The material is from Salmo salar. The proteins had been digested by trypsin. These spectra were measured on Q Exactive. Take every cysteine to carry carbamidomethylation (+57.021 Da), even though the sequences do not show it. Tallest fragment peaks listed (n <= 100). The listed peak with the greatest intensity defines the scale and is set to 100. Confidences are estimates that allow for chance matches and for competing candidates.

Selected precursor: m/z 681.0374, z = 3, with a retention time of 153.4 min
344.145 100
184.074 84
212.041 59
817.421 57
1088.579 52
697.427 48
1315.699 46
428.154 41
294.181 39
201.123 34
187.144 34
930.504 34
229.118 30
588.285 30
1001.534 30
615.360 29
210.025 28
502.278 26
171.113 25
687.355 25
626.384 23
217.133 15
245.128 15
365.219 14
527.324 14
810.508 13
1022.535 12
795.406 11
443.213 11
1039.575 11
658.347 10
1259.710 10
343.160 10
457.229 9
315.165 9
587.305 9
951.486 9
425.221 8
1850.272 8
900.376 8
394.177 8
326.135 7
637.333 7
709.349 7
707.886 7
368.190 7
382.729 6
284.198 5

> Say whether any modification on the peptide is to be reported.
No.

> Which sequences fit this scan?
GLIDDLVGGLSALSDLHAFK
Assignment confidence: 0.99
Other possibilities: nothing close

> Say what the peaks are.
171.113: b2 | 284.198: b3 | 294.181: y2 | 315.165: int GGLS | 344.145: int IDD | 365.219: y3 | 443.213: int DDLV | 457.229: int LIDD | 502.278: y4 | 615.360: y5 | 658.347: y13^2 | 707.886: y14^2 | 817.421: y7 | 930.504: y8 | 1001.534: y9 | 1088.579: y10 | 1315.699: y13